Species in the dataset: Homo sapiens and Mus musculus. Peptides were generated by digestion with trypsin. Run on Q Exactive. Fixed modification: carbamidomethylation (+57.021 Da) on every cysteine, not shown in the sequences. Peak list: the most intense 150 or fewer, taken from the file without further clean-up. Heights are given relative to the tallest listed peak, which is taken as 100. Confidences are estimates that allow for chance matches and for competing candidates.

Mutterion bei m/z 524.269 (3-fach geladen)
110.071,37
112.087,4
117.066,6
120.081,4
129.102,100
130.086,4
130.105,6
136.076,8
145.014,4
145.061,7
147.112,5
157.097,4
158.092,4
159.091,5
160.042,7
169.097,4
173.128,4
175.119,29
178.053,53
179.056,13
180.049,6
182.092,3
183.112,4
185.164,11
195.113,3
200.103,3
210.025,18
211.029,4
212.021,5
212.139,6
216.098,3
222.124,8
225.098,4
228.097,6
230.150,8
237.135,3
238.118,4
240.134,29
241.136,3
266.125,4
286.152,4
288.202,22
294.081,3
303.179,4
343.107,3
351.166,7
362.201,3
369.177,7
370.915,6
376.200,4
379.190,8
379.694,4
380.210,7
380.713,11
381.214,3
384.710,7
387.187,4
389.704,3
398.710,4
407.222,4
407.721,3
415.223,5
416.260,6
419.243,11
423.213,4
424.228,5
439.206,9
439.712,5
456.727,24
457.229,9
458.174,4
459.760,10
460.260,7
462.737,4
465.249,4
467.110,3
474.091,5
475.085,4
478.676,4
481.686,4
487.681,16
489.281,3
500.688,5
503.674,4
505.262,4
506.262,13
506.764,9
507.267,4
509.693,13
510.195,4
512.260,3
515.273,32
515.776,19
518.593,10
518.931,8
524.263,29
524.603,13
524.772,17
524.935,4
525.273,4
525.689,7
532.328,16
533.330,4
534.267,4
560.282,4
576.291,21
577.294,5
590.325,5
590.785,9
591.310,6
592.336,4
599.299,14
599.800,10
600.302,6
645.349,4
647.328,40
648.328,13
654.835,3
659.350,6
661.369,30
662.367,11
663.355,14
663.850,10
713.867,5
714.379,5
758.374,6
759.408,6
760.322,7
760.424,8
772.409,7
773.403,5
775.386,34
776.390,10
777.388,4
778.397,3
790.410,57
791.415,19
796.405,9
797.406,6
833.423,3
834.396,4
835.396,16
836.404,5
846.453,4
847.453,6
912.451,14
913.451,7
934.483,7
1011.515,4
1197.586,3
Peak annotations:
175.12  y1
303.18  y2
416.26  y3
576.29  y4
647.33  y5
775.39  y6
912.45  y7
456.73  y7^2
1011.52  y8
506.26  y8^2
1197.59  y9
599.30  y9^2
663.36  y10^2
713.87  y11^2
505.26  y12^3
145.06  b2
560.28  b5
659.35  b6
796.41  b7
398.71  b7^2
462.74  b8^2
158.09  y1-17
286.15  y2-17
590.79  y9-17^2
654.84  y10-17^2
228.10  b3-18
389.70  b7-18^2
117.07  a2
518.59  parent-17^3
423.21  internal WVH
110.07  imm H
112.09  imm R-17
159.09  imm W
457.23  y7^2 M+1
506.76  y8^2 M+1
507.27  y8^2 M+2
518.93  parent-17^3 M+1
577.29  y4 M+1
599.80  y9^2 M+1
600.30  y9^2 M+2
648.33  y5 M+1
776.39  y6 M+1
777.39  y6 M+2
778.40  y6 M+3
797.41  b7 M+1
913.45  y7 M+1
Putative peptide: GSTKWVHQACLQR [confident]
Mods: only the fixed ones; Monoisotopic mass: 1569.7834 Da; Protein: E3 ubiquitin-protein ligase MARCHF5 (MARCHF5, Q9NX47); Residues: 37-49; Neutral mass: 1569.785 Da